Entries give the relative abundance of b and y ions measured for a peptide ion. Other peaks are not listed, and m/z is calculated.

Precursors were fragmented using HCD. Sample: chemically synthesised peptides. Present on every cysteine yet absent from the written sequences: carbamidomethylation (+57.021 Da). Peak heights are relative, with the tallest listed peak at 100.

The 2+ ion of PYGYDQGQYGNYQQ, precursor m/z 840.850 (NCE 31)
147.076|100% [y1] 261.123|15% [b2] 275.135|32% [y2]
318.145|32% [b3] 438.198|9% [y3] 481.208|20% [b4]
552.241|5% [y4] 596.235|49% [b5] 724.294|21% [b6]
772.326|10% [y6] 781.315|10% [b7] 909.374|32% [b8]
957.406|1% [y8] 1072.437|14% [b9] 1085.465|1% [y9]
1129.458|4% [b10] 1243.501|16% [b11] 1406.565|6% [b12]
1534.623|3% [b13]

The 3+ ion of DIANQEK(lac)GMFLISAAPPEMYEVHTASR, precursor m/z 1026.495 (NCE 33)
175.119|14% [y1] 229.118|17% [b2] 300.155|6% [b3]
333.188|2% [y3] 414.198|3% [b4] 434.236|8% [y4]
542.257|3% [b5] 571.295|13% [y5] 603.777|3% [b10++]
611.780|2% [y10++] 660.306|24% [y11++] 660.319|24% [b11++]
670.363|8% [y6] 671.299|5% [b6] 708.832|100% [y12++]
744.351|4% [y13++] 799.406|7% [y7] 871.416|3% [b7]
928.437|6% [b8] 962.469|13% [y8] 1059.478|9% [b9]
1093.510|15% [y9] 1206.546|14% [b10] 1222.552|7% [y10]
1319.605|35% [y11] 1319.630|35% [b11] 1322.625|6% [b23++]
1416.658|82% [y12] 1487.695|15% [y13] 1558.732|4% [y14]
1645.764|8% [y15]

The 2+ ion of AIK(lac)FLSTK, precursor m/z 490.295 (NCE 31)
147.113|22% [y1] 185.128|25% [b2] 248.160|12% [y2]
335.193|33% [y3] 385.245|17% [b3] 398.234|15% [y6++]
417.242|2% [b7++] 448.277|28% [y4] 454.776|13% [y7++]
532.313|4% [b4] 595.345|53% [y5] 645.397|1% [b5]
795.461|100% [y6] 833.477|2% [b7] 908.545|3% [y7]

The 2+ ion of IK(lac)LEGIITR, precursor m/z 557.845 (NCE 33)
175.119|6% [y1] 276.167|3% [y2] 314.207|30% [b2]
389.251|5% [y3] 427.292|5% [b3] 501.303|4% [y8++]
502.335|2% [y4] 556.334|1% [b4] 559.356|23% [y5]
613.356|1% [b5] 688.399|40% [y6] 726.440|1% [b6]
801.483|100% [y7] 1001.599|21% [y8]

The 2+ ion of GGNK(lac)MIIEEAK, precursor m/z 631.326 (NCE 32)
115.050|18% [b2] 147.113|33% [y1] 218.150|66% [y2]
229.093|48% [b3] 347.193|42% [y3] 429.209|73% [b4]
458.234|19% [b8++] 476.235|56% [y4] 517.284|5% [y8++]
560.250|15% [b5] 589.319|92% [y5] 602.816|1% [y10++]
673.334|11% [b6] 702.403|100% [y6] 786.418|3% [b7]
833.444|99% [y7] 915.460|1% [b8] 1033.560|10% [y8]
1044.503|3% [b9] 1147.603|8% [y9]

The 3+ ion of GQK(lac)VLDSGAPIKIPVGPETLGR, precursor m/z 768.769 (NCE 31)
175.119|14% [y1] 186.087|23% [b2] 243.140|2% [b4++]
336.687|2% [y6++] 345.224|3% [y3] 365.198|3% [y7++]
386.203|63% [b3] 446.272|5% [y4] 463.259|12% [y9++]
485.272|13% [b4] 513.267|4% [b10++] 519.801|3% [y10++]
583.848|2% [y11++] 598.356|5% [b5] 672.367|5% [y6]
688.917|11% [y13++] 690.398|3% [b13++] 713.383|2% [b6]
724.435|5% [y14++] 729.389|18% [y7] 738.925|1% [b14++]
752.946|3% [y15++] 788.459|1% [b15++] 796.462|18% [y16++]
800.415|2% [b7] 828.457|4% [y8] 853.975|16% [y17++]
857.436|1% [b8] 865.496|1% [b17++] 910.517|26% [y18++]
925.510|100% [y9] 928.473|5% [b9] 960.052|28% [y19++]
1025.526|2% [b10] 1038.594|14% [y10] 1060.110|14% [y20++]
1138.610|1% [b11] 1166.689|9% [y11] 1279.773|2% [y12]
1376.826|8% [y13] 1379.789|3% [b13] 1504.885|1% [y15]

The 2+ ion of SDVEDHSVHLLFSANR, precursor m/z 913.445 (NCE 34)
175.119|34% [y1] 203.066|9% [b2] 289.162|6% [y2]
302.135|11% [b3] 360.199|10% [y3] 447.231|25% [y4]
479.267|5% [y8++] 546.204|6% [b5] 560.257|5% [b10++]
572.317|6% [y10++] 594.299|37% [y5] 640.847|36% [y11++]
683.263|24% [b6] 698.360|11% [y12++] 707.383|45% [y6]
762.881|9% [y13++] 770.295|25% [b7] 812.416|17% [y14++]
820.468|46% [y7] 869.364|13% [b8] 957.526|100% [y8]
1006.422|21% [b9] 1056.595|38% [y9] 1119.506|13% [b10]
1143.627|71% [y10] 1232.591|11% [b11] 1280.686|20% [y11]
1395.713|11% [y12] 1524.755|7% [y13]

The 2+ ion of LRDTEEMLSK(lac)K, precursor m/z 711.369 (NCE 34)
147.113|62% [y1] 270.192|10% [b2] 347.229|88% [y2]
372.680|3% [b6++] 385.219|15% [b3] 434.261|68% [y3]
438.200|7% [b7++] 486.267|4% [b4] 538.258|4% [b9++]
547.345|20% [y4] 615.310|20% [b5] 638.316|6% [b10++]
654.827|7% [y10++] 678.385|16% [y5] 744.352|64% [b6]
807.428|7% [y6] 875.393|74% [b7] 988.477|88% [b8]
1037.518|10% [y8] 1075.509|100% [b9] 1152.545|19% [y9]
1275.625|49% [b10]

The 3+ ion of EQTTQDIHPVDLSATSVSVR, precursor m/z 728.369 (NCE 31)
175.119|52% [y1] 258.108|54% [b2] 274.187|4% [y2]
324.687|6% [y6++] 361.219|29% [y3] 460.288|19% [y4]
477.220|7% [b8++] 525.746|2% [b9++] 547.320|37% [y5]
575.280|4% [b10++] 615.838|6% [y12++] 648.367|54% [y6]
684.367|31% [y13++] 703.289|1% [b6] 719.405|22% [y7]
740.910|6% [y14++] 768.370|3% [b14++] 798.423|21% [y15++]
806.437|64% [y8] 816.373|2% [b7] 862.452|21% [y16++]
911.945|5% [b17++] 912.976|36% [y17++] 919.521|18% [y9]
955.461|4% [b18++] 963.500|77% [y18++] 1034.548|18% [y10]
1050.485|2% [b9] 1133.616|5% [y11] 1230.669|100% [y12]
1367.728|15% [y13] 1377.664|1% [b12] 1480.812|1% [y14]

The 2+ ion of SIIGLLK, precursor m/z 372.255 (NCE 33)
147.113|97% [y1] 201.123|3% [b2] 260.197|42% [y2]
314.207|67% [b3] 371.229|94% [b4] 430.302|100% [y4]
484.313|17% [b5]

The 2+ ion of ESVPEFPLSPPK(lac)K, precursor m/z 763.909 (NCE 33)
147.113|5% [y1] 217.082|12% [b2] 316.150|2% [b3]
347.229|4% [y2] 413.203|1% [b4] 419.755|8% [y7++]
444.282|11% [y3] 493.289|7% [y8++] 541.334|100% [y4]
606.337|13% [y10++] 628.366|22% [y5] 655.871|1% [y11++]
689.314|1% [b6] 741.451|6% [y6] 838.503|74% [y7]
985.572|24% [y8] 1114.614|7% [y9] 1211.667|36% [y10]
1310.735|1% [y11]